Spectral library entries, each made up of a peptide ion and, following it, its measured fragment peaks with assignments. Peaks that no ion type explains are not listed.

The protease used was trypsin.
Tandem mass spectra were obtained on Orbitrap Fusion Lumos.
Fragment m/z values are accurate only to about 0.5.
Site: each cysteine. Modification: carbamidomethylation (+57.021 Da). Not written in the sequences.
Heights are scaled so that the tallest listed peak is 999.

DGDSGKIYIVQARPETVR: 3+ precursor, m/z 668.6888
	175.16 <43> (y(1))
	288.16 <57> (b(3))
	432.08 <59> (b(5))
	524.76 <114> (b(10)++)
	528.63 <84> (y(9)++)
	573.18 <345> (y(15)+++)
	585.02 <181> (y(10)++)
	601.33 <79> (y(5))
	611.64 <203> (y(16)+++)
	630.65 <855> (y(17)+++)
	662.96 <450> (precursor-H2O+++)
	673.36 <83> (b(7))
	723.18 <999> (y(12)++)
	757.44 <78> (y(6))
	787.18 <261> (y(13)++)
	815.73 <460> (y(14)++ or b(15)++)
	828.57 <47> (y(7))
	836.45 <74> (b(8))
	859.26 <328> (y(15)++)
	915.70 <149> (b(17)++)
	949.58 <56> (b(9))
Confidence in the match: very high

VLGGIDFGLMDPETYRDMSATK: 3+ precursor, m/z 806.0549
	185.18 <191> (a(2))
	213.20 <84> (b(2))
	327.26 <89> (b(4))
	649.96 <547> (y(11)++)
	707.30 <123> (y(12)++)
	773.01 <231> (y(13)++)
	829.63 <109> (y(14)++)
	858.18 <409> (y(15)++)
	931.69 <392> (y(16)++)
	989.21 <498> (y(17)++)
	1093.71 <102> (y(20)-H2O++)
	1102.70 <581> (y(20)++)
	1159.31 <117> (y(21)++)
	1183.61 <57> (y(10)-H2O)
	1280.75 <89> (y(11)-H2O)
	1298.65 <999> (y(11))
	1413.76 <285> (y(12))
	1544.79 <238> (y(13))
	1714.92 <119> (y(15))
Confidence in the match: very high

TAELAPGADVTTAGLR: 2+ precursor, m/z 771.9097
	173.09 <29> (b(2))
	302.13 <67> (b(3))
	328.18 <22> (y(3)-NH3)
	397.26 <27> (b(4)-H2O)
	415.31 <34> (b(4))
	468.29 <33> (b(5)-H2O)
	486.34 <36> (b(5))
	529.50 <106> (y(11)++)
	565.02 <45> (y(12)++)
	618.29 <27> (y(6))
	717.49 <69> (y(7))
	832.55 <34> (y(8))
	903.62 <24> (y(9))
	960.56 <67> (y(10))
	1039.57 <28> (y(11)-H2O)
	1057.62 <999> (y(11))
	1128.69 <148> (y(12))
	1241.84 <41> (y(13))
Confidence in the match: very high

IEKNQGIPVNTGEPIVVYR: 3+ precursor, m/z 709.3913
	338.27 <43> (y(2))
	373.88 <214> (y(6)++)
	437.30 <88> (y(3))
	468.33 <47> (b(4)-NH3)
	519.34 <50> (y(4)-NH3)
	536.42 <200> (y(4))
	537.32 <59> (y(4) isotope)
	598.31 <88> (b(11)++)
	649.47 <98> (y(5))
	653.40 <102> (b(6)-NH3)
	663.55 <228> (y(12)-H2O++)
	670.47 <96> (b(6))
	672.62 <257> (y(12)++)
	746.51 <999> (y(6))
	765.50 <46> (b(7)-H2O)
	766.52 <191> (b(7)-NH3)
	783.50 <383> (b(7))
	857.51 <41> (y(7)-H2O)
	875.53 <153> (y(7))
	880.56 <38> (b(8))
	932.59 <519> (y(8))
	962.58 <42> (b(9)-NH3)
	979.59 <149> (b(9))
	1015.59 <38> (y(9)-H2O)
	1033.63 <289> (y(9))
	1093.69 <52> (b(10))
	1129.70 <52> (y(10)-H2O)
	1130.69 <131> (y(10)-NH3)
	1147.69 <568> (y(10))
	1246.76 <94> (y(11))
	1343.87 <206> (y(12))
	1380.84 <73> (b(13))
Confidence in the match: very high

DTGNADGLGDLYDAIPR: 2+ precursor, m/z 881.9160
	217.11 <52> (b(2))
	255.28 <57> (y(2)-NH3)
	272.16 <249> (y(2))
	371.10 <43> (b(4)-NH3)
	385.31 <53> (y(3))
	388.25 <78> (b(4))
	441.24 <40> (b(5)-H2O)
	442.23 <82> (b(5)-NH3)
	456.32 <228> (y(4))
	457.37 <53> (y(4) isotope)
	459.24 <122> (b(5))
	556.31 <40> (b(6)-H2O)
	557.20 <77> (b(6)-NH3)
	571.41 <115> (y(5))
	574.26 <60> (b(6))
	631.23 <53> (b(7))
	727.41 <86> (b(8)-NH3)
	734.39 <186> (y(6))
	735.48 <89> (y(6) isotope)
	745.39 <45> (y(14)++)
	847.51 <310> (y(7))
	848.47 <153> (y(7) isotope)
	898.31 <41> (b(10)-H2O)
	916.45 <39> (b(10))
	962.55 <302> (y(8))
	1002.57 <37> (y(9)-NH3)
	1019.57 <999> (y(9))
	1020.55 <443> (y(9) isotope)
	1132.71 <218> (y(10))
	1133.66 <80> (y(10) isotope)
	1189.71 <275> (y(11))
	1304.76 <194> (y(12))
Confidence in the match: very high

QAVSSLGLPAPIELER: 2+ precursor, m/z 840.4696
	172.11 <28> (a(2))
	200.22 <33> (b(2))
	282.17 <27> (b(3)-NH3)
	299.19 <81> (b(3))
	369.24 <54> (b(4)-NH3)
	417.28 <30> (y(3))
	455.25 <31> (b(5)-H2O)
	568.41 <42> (b(6)-H2O)
	586.30 <26> (b(6))
	625.47 <77> (b(7)-H2O)
	643.40 <54> (b(7))
	756.47 <150> (y(6) or b(8))
	831.73 <168> (precursor-H2O++)
	924.57 <999> (y(8))
	1003.68 <40> (b(11)-H2O)
	1037.70 <132> (y(9))
	1094.71 <549> (y(10))
	1095.60 <48> (y(10) isotope)
	1207.85 <124> (y(11))
	1294.85 <146> (y(12))
	1381.83 <354> (y(13))
	1481.00 <106> (y(14))
Confidence in the match: very high